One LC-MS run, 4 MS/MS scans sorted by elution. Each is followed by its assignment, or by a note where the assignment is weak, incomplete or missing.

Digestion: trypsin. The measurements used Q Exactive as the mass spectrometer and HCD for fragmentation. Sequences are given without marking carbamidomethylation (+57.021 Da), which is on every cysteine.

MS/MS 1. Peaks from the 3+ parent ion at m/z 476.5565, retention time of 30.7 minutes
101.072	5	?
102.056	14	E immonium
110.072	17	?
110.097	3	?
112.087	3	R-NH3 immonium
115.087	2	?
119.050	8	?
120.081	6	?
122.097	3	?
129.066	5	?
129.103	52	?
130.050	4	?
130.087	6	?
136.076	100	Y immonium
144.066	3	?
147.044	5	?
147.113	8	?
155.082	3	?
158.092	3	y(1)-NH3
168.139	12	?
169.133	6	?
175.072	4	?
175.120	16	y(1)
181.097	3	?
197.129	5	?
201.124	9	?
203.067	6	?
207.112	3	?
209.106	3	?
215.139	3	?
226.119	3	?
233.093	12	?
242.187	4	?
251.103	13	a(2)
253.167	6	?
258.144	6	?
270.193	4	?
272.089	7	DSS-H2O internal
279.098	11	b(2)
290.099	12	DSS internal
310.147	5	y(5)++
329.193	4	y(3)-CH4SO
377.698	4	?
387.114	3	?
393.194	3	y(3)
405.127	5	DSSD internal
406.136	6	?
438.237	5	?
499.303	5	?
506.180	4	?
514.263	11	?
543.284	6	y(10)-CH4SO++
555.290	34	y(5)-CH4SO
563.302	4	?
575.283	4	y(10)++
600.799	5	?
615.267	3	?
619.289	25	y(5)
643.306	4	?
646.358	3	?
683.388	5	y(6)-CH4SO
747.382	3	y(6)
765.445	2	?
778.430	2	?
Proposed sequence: YDSSDLKPEAM[+15.9949]R (60%)

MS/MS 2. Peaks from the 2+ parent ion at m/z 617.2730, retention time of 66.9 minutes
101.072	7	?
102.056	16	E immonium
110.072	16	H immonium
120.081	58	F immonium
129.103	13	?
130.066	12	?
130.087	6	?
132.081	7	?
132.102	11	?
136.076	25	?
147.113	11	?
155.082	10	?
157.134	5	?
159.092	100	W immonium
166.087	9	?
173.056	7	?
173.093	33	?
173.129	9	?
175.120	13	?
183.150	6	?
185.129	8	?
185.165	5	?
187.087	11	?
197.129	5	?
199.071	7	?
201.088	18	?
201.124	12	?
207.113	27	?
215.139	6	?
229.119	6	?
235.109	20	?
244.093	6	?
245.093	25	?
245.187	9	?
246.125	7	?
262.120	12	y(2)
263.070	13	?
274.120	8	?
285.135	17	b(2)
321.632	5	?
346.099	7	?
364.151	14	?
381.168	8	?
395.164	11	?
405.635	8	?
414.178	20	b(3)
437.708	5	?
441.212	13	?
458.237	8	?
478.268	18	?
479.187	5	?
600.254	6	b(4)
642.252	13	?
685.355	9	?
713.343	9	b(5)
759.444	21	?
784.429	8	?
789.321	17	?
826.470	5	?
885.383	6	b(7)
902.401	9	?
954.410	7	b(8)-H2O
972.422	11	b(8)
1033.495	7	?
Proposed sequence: FHEWLGDSWG (85%)
Bond coverage: 6 of 9; Termini: one end was not made by the enzyme

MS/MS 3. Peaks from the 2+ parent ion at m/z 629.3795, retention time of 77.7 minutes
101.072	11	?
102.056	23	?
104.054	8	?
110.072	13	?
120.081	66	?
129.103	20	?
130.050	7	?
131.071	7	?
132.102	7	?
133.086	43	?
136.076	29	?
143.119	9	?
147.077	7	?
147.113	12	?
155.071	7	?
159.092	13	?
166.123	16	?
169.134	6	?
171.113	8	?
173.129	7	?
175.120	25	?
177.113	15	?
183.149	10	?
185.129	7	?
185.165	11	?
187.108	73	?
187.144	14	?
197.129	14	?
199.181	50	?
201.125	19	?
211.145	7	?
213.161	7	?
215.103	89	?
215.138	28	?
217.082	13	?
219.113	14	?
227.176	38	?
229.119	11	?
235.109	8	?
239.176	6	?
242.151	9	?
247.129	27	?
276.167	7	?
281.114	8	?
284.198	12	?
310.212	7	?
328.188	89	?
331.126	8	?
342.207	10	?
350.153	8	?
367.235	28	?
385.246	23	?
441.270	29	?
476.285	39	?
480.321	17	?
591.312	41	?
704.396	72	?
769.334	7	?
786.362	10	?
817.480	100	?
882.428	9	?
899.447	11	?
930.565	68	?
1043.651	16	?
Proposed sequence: unassigned

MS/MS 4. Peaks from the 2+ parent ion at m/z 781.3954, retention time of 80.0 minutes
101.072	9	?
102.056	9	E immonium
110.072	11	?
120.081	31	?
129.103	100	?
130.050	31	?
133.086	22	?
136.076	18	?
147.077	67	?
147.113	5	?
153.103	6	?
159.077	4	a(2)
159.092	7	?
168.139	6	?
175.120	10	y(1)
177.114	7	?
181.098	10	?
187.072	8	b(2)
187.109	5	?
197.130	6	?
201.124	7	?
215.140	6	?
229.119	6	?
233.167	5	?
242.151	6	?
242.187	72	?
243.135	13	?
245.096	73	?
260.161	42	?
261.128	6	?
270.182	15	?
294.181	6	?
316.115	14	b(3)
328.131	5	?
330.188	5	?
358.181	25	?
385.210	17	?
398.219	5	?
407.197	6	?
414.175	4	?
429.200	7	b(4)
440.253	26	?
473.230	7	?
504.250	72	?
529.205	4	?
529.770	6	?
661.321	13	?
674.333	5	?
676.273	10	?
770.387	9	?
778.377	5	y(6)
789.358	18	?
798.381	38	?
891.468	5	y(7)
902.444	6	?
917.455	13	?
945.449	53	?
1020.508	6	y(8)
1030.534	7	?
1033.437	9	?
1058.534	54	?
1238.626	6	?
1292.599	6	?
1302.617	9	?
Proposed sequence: DAELLELVEM[+15.9949]EVR (70%)